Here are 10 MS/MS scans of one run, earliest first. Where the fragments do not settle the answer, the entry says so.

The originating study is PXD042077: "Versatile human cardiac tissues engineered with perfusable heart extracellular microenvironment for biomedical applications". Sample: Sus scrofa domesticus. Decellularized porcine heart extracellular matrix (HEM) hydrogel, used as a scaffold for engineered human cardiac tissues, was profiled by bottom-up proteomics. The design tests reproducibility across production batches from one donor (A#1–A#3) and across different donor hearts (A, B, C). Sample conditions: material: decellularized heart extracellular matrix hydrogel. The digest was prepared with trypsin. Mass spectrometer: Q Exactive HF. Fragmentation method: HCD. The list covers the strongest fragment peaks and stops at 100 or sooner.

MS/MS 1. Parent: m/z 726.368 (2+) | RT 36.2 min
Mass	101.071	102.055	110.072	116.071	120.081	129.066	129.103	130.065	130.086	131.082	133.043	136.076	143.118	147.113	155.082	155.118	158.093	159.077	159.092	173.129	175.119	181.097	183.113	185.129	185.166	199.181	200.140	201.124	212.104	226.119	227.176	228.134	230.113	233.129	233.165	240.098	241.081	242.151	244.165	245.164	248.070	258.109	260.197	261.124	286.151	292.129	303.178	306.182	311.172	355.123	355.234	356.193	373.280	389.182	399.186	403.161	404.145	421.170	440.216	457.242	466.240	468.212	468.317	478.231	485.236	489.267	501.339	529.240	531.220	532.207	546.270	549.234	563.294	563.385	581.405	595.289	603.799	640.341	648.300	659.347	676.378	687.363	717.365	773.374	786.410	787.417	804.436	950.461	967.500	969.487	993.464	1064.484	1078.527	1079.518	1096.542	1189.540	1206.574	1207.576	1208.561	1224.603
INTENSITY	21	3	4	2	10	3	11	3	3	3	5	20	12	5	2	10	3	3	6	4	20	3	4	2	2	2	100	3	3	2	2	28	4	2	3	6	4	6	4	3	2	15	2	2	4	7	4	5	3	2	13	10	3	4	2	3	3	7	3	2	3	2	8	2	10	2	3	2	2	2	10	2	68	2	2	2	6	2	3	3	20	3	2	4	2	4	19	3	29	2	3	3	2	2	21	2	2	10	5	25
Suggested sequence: [Carbamidomethyl]-GLQEYQLPYQR
Estimated confidence: moderate, 70%
Interpreted peaks:
immonium Q 101.071
immonium E 102.055
immonium Y 136.076
y1-NH3 158.093
y1 175.119
a2 200.140
b2 228.134
internal QE-CO 230.113
internal PY-CO 233.129
internal QE-H2O 240.098
internal LQ 242.151
internal QE 258.109
internal PY 261.124
y2-NH3 286.151
internal YQ 292.129
y2 303.178
b3 356.193
internal PYQ 389.182
internal QEY-H2O 403.161
internal QEY 421.170
a4 457.242
y3 466.240
b4-NH3 468.212
b4 485.236
y4-NH3 546.270
internal QEYQ 549.234
y4 563.294
y9-H2O++ 603.799
b5 648.300
y5-NH3 659.347
y5 676.378
precursor-H2O++ 717.365
y6-NH3 787.417
y6 804.436
y7 967.500
y8-H2O 1078.527
y8-NH3 1079.518
y8 1096.542
y9-NH3 1207.576
y9 1224.603

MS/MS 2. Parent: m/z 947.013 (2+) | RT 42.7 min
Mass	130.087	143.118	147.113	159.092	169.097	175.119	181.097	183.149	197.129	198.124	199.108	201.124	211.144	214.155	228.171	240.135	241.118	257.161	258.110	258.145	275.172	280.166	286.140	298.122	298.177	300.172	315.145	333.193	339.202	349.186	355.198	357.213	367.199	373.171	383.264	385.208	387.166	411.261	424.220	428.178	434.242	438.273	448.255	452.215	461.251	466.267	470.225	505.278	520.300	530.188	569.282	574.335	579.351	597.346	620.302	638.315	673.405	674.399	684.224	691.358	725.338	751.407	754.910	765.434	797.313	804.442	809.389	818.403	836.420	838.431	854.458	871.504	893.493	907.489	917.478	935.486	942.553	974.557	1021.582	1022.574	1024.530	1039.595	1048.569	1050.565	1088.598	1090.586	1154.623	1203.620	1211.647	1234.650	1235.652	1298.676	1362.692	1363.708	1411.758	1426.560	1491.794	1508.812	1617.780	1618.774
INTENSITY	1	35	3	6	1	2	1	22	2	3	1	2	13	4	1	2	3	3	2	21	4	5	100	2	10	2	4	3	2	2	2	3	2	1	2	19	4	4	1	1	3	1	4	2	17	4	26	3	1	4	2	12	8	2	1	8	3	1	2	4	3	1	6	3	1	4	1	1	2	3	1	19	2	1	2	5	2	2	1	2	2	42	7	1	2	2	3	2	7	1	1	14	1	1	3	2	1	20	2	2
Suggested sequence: [Carbamidomethyl]-LDVPISGDPAPTVIWQK
Estimated confidence: moderate, 70%
Interpreted peaks:
y1-NH3 130.087
a1 143.118
y1 147.113
immonium W 159.092
internal PA 169.097
internal PT-H2O 181.097
internal PI-CO 183.149
internal VP 197.129
internal PT 199.108
internal IS 201.124
internal PI 211.144
y2-H2O 257.161
a2 258.145
y2 275.172
internal PIS-H2O 280.166
b2 286.140
internal PIS 298.177
internal IW 300.172
internal WQ 315.145
internal PISG 355.198
a3 357.213
b3-H2O 367.199
internal ISGD 373.171
b3 385.208
internal PTVI 411.261
y3 461.251
internal PAPTV 466.267
internal PISGD 470.225
y9++ 520.300
y4 574.335
internal PAPTVI 579.351
y5 673.405
y14++ 754.910
y15++ 804.442
b8-H2O 836.420
y7 871.504
y9-H2O 1021.582
y9-NH3 1022.574
y9 1039.595
y10 1154.623
y11 1211.647
y12 1298.676
y13 1411.758
y14-NH3 1491.794
y14 1508.812

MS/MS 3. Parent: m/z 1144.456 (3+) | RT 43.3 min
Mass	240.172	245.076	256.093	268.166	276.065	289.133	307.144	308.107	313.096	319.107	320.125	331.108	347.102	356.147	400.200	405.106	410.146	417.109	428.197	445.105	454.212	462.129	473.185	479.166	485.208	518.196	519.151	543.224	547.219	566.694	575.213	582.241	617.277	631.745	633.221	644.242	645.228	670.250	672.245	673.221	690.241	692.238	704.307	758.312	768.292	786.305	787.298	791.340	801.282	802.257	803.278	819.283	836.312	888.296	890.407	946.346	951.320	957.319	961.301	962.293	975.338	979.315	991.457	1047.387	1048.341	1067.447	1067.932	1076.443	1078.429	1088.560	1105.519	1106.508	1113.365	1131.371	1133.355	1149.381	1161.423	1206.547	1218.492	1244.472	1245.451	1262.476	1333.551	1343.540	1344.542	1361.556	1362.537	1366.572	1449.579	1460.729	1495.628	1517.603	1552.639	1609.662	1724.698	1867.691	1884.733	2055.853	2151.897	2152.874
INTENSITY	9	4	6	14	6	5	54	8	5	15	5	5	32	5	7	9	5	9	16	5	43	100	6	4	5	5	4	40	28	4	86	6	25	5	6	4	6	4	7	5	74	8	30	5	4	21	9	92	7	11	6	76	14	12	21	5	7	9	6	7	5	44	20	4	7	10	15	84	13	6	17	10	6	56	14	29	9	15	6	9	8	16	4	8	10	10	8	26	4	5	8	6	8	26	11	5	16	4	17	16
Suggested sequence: [Carbamidomethyl]-C[Carbamidomethyl]EDIDEC[Carbamidomethyl]STIPGIC[Carbamidomethyl]DGGEC[Carbamidomethyl]TNTVSSYFC[Carbamidomethyl]K
Estimated confidence: moderate, 75%
Interpreted peaks:
internal ED 245.076
internal IPG 268.166
internal C[Carbamidomethyl]D 276.065
y2-H2O 289.133
y2 307.144
internal FC[Carbamidomethyl] 308.107
a2 319.107
b2 347.102
internal DEC[Carbamidomethyl] 405.106
internal PGIC[Carbamidomethyl] 428.197
y3 454.212
b3 462.129
internal EDID 473.185
internal PGIC[Carbamidomethyl]D 543.224
a4 547.219
b4 575.213
y4 617.277
b5 690.241
y5 704.307
y6 791.340
b6 819.283
y7 890.407
a7 951.320
b7-H2O 961.301
b7 979.315
y8 991.457
b8-H2O 1048.341
y19-H2O++ 1067.447
y19-NH3++ 1067.932
y19++ 1076.443
b9-H2O 1149.381
y10 1206.547
b10-H2O 1262.476
y11 1366.572
y12 1495.628
y13 1552.639
y14 1609.662
y15 1724.698
y16-NH3 1867.691
y16 1884.733
y19 2151.897

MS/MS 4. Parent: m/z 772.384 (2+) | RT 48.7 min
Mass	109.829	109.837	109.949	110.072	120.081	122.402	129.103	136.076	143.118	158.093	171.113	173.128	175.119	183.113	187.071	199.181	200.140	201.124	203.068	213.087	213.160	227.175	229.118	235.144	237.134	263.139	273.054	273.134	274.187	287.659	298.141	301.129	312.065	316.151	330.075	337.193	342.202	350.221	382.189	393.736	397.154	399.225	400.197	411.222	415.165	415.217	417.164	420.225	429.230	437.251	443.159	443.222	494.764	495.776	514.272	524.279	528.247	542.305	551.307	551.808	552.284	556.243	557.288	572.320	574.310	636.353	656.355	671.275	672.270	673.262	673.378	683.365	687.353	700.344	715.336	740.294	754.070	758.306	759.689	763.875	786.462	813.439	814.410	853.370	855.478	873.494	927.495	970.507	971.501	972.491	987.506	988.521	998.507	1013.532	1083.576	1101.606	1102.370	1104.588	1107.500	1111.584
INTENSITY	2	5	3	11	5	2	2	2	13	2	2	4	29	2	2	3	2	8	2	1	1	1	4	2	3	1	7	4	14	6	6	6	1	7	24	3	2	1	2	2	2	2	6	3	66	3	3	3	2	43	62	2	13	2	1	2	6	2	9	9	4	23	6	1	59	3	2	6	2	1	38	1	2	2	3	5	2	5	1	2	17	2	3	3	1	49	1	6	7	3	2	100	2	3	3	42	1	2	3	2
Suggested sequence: C[Pyro-carbamidomethyl]EGLIDSLVHYVR
Estimated confidence: moderate, 75%
Interpreted peaks:
immonium H 110.072
immonium Y 136.076
internal GL-CO 143.118
y1-NH3 158.093
internal GL 171.113
internal SL-CO 173.128
y1 175.119
internal SL-H2O 183.113
internal EG 187.071
internal LI-CO 199.181
internal SL 201.124
internal DS 203.068
internal LV 213.160
internal LI 227.175
internal ID 229.118
internal YV-CO 235.144
internal VH 237.134
internal YV 263.139
b2 273.054
internal HY-CO 273.134
y2 274.187
internal IDS-H2O 298.141
internal HY 301.129
b3-H2O 312.065
internal IDS 316.151
b3 330.075
internal LID 342.202
internal LVH 350.221
y6++ 393.736
internal GLID 399.225
internal VHY 400.197
a4 415.165
internal DSLV 415.217
y3-NH3 420.225
y3 437.251
b4 443.159
y8++ 494.764
a5 528.247
y9-H2O++ 542.305
y9++ 551.307
y9++ 13C 551.808
b5 556.243
y4-NH3 557.288
y4 574.310
y11++ 636.353
y5-NH3 656.355
b6 671.275
y5 673.378
b7-H2O 740.294
b7 758.306
precursor-NH3++ 763.875
y6 786.462
b8-H2O 853.370
y7-H2O 855.478
y7 873.494
y8-H2O 970.507
y8-NH3 971.501
y8 988.521
y9 1101.606

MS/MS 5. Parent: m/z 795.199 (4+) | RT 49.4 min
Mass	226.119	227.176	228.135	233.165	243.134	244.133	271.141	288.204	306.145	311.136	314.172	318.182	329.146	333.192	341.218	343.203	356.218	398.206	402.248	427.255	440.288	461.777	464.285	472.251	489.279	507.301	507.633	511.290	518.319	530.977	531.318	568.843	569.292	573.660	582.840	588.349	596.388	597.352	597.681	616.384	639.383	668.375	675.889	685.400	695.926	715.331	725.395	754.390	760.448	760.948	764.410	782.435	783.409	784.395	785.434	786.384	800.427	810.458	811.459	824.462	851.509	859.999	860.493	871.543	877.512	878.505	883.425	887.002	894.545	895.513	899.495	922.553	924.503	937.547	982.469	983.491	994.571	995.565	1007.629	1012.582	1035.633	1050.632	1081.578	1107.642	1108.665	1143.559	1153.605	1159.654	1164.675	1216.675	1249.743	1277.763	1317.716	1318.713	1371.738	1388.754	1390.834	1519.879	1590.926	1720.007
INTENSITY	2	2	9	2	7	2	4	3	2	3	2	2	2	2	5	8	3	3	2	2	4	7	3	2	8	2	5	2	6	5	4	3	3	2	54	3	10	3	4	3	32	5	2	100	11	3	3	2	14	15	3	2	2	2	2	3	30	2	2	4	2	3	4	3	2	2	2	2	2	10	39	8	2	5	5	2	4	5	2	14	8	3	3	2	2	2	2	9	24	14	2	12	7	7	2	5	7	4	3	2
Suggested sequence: [Carbamidomethyl]-IGLVRPGTALELLEAQAATGFIVDPVSNLR
Estimated confidence: low, 60%
Interpreted peaks:
internal LL 227.176
b2 228.135
internal LE 243.134
internal AQA 271.141
y2 288.204
internal TGF 306.145
internal EAQ-H2O 311.136
internal ALE 314.172
internal GFI 318.182
internal EAQ 329.146
b3 341.218
y6++ 343.203
internal LEL 356.218
internal PVSN 398.206
y3 402.248
internal ALEL 427.255
b4 440.288
b9++ 461.777
y4-NH3 472.251
y4 489.279
internal PVSNL 511.290
b10++ 518.319
internal PGTALE 569.292
b11++ 582.840
y5 588.349
b5 596.388
b12++ 639.383
y6-NH3 668.375
y6 685.400
b13++ 695.926
b14++ 760.448
b14++ 13C 760.948
y7 800.427
b8 851.509
b16++ 859.999
b16++ 13C 860.493
b17-NH3++ 887.002
b17++ 895.513
y8 899.495
b9 922.553
y9-H2O 994.571
y9 1012.582
b10 1035.633
y10 1159.654
b11 1164.675
y11 1216.675
b12 1277.763
y12 1317.716
y12 13C 1318.713
y13-NH3 1371.738
y13 1388.754
b13 1390.834
b14 1519.879
b15 1590.926

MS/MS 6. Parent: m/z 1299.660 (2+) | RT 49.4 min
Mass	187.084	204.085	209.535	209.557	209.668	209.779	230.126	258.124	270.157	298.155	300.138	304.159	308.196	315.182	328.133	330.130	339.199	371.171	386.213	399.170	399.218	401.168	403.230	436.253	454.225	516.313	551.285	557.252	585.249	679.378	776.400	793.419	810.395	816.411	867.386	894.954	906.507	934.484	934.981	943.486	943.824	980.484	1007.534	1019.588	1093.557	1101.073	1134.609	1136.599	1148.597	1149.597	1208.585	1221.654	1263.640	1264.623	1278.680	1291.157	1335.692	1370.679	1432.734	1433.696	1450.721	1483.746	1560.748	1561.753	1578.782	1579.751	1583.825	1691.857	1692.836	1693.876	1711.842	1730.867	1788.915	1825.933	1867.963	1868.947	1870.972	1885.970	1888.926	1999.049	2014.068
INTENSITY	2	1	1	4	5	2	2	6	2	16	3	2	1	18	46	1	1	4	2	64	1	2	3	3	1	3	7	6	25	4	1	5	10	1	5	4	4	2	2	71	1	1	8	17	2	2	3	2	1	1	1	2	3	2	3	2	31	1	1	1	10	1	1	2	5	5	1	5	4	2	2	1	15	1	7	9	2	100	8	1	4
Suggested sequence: C[Pyro-carbamidomethyl]ALAWKPPLQDGGSDIINYIVER
Estimated confidence: moderate, 70%
Interpreted peaks:
internal AW 258.124
a3 300.138
y2 304.159
internal PPL 308.196
internal WK 315.182
b3 328.133
b4 399.170
y3 403.230
internal PPLQ 436.253
y4 516.313
internal PPLQD 551.285
a5 557.252
b5 585.249
y5 679.378
y6-NH3 776.400
y6 793.419
b7 810.395
y16++ 894.954
y7 906.507
y17-H2O++ 934.484
y17-NH3++ 934.981
y17++ 943.486
y18++ 1007.534
y8 1019.588
y9 1134.609
b10 1148.597
b10 13C 1149.597
y10 1221.654
y11 1278.680
precursor-NH3++ 1291.157
y12 1335.692
y13-NH3 1433.696
y13 1450.721
y14-H2O 1560.748
y14-NH3 1561.753
y14 1578.782
y15 1691.857
y16 1788.915
y17-H2O 1867.963
y17-NH3 1868.947
y17 1885.970
y18 2014.068

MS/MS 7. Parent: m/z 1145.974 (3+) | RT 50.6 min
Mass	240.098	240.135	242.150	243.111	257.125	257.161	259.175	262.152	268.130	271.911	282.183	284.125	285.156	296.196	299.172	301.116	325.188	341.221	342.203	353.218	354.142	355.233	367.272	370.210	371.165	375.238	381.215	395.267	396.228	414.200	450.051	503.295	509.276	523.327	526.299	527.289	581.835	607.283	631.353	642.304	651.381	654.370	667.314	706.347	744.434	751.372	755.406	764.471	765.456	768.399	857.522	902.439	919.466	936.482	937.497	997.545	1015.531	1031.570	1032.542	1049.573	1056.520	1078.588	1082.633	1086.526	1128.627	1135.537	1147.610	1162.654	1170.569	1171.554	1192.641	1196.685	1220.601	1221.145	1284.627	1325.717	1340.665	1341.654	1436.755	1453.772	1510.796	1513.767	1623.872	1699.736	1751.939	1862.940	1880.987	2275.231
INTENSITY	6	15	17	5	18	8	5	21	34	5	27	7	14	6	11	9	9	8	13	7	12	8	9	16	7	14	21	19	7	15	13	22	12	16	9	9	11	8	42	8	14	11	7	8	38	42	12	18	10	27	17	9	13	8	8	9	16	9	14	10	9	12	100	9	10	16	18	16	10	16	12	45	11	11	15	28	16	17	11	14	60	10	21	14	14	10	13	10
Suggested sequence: unidentified

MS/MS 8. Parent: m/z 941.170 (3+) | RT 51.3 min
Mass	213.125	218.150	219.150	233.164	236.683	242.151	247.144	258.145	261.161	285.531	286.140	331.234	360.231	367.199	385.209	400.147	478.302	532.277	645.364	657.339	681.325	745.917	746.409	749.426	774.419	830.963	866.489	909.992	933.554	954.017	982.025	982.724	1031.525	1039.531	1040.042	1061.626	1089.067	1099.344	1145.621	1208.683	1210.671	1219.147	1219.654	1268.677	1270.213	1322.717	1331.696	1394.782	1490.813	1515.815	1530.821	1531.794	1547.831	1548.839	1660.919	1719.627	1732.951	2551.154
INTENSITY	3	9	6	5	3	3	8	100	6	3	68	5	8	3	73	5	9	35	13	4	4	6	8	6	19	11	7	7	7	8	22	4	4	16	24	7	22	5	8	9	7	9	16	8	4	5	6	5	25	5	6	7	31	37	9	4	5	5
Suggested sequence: [Carbamidomethyl]-DIVFLVDGSSALGPANFQAIRDFIAK
Estimated confidence: moderate, 70%
Interpreted peaks:
y2 218.150
internal VF-CO 219.150
internal FL-CO 233.164
internal ALG 242.151
internal VF 247.144
a2 258.145
internal FL 261.161
b2 286.140
y3 331.234
internal IVF 360.231
b3-H2O 367.199
b3 385.209
y4 478.302
b4 532.277
b5 645.364
y13++ 745.917
y6 749.426
y14++ 774.419
y15++ 830.963
y16++ 866.489
y17++ 909.992
y8 933.554
y19++ 982.025
y20++ 1039.531
y20++ 13C 1040.042
y9 1061.626
y21++ 1089.067
y22++ 1145.621
y10 1208.683
y23++ 1219.147
y23++ 13C 1219.654
y24++ 1268.677
y11 1322.717
b13 1331.696
y13 1490.813
y14-NH3 1530.821
y14 1547.831
y14 13C 1548.839
y15 1660.919

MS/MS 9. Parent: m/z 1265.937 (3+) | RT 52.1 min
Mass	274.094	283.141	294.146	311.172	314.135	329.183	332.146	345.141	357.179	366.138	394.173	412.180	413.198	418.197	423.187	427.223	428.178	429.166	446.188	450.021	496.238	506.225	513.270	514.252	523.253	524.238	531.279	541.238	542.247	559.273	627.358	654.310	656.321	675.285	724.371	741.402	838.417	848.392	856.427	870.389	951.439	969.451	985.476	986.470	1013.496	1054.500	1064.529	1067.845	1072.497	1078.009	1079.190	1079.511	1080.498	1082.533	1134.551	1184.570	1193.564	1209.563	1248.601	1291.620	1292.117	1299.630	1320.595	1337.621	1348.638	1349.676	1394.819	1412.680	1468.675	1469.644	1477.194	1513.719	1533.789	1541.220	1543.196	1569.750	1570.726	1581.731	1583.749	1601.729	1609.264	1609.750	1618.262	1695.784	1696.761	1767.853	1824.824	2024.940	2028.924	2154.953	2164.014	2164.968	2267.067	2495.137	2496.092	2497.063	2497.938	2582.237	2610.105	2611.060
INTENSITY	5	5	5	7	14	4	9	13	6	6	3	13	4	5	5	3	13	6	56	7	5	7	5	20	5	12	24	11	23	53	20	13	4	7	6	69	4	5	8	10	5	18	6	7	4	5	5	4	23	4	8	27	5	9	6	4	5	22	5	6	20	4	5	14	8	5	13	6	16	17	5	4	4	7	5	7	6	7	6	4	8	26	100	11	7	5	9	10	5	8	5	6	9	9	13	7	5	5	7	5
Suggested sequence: TTENIPGGAEEISEVLESLENLMQHSEDNPNQIR picked at isotope +2
Estimated confidence: very high, 99%
Interpreted peaks:
internal PGGA 283.141
b3-H2O 314.135
b3 332.146
internal TEN 345.141
internal ENI 357.179
internal PGGAE 412.180
b4-H2O 428.178
b4-NH3 429.166
b4 446.188
y4-NH3 513.270
a5 531.279
b5-NH3 542.247
b5 559.273
y5 627.358
b6 656.321
y6-NH3 724.371
y6 741.402
y7-H2O 838.417
y14++ 848.392
y7 856.427
y16++ 969.451
y8 985.476
y8 13C 986.470
y9-H2O 1054.500
y9 1072.497
y10 1209.563
y22++ 1291.620
y22++ 13C 1292.117
b13 1299.630
y11-NH3 1320.595
y11 1337.621
y24++ 1412.680
y12 1468.675
y25++ 1477.194
y27++ 1541.220
y28++ 1569.750
y13 1581.731
y29-H2O++ 1609.264
y29-NH3++ 1609.750
y29++ 1618.262
y14 1695.784
y15 1824.824
y17 2024.940
y19 2267.067
y21 2495.137
y22 2582.237

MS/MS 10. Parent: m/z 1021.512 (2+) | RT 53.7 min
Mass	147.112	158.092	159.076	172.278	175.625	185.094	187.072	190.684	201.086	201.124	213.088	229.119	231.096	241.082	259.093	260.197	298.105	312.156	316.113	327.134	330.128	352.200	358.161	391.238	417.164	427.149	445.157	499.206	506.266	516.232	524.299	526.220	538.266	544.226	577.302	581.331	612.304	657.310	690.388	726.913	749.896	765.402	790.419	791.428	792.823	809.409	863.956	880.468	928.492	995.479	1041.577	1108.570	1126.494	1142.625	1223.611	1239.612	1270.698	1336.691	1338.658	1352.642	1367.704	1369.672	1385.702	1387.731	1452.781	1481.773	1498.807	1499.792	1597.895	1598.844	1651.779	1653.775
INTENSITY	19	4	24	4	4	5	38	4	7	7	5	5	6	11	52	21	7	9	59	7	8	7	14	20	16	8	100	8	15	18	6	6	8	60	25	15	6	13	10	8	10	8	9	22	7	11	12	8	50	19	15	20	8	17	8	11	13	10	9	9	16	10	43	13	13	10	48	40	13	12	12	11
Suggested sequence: DAEEVIS[Formyl]QTIHTIADMIK
Estimated confidence: high, 90%
Interpreted peaks:
y1 147.112
a2 159.076
b2 187.072
internal AE 201.086
internal EV-CO 201.124
internal EV 229.119
internal EE-CO 231.096
internal EE-H2O 241.082
internal EE 259.093
y2 260.197
b3-H2O 298.105
b3 316.113
internal AEE 330.128
internal TIH 352.200
internal EEV 358.161
y3 391.238
a4 417.164
b4-H2O 427.149
b4 445.157
y4 506.266
a5 516.232
b5-H2O 526.220
b5 544.226
y5 577.302
b6 657.310
y6 690.388
y13++ 749.896
y7 791.428
y15++ 863.956
y8 928.492
y9 1041.577
y10 1142.625
b12 1352.642
y12-H2O 1367.704
y12 1385.702
y13-NH3 1481.773
y13 1498.807
b15 1651.779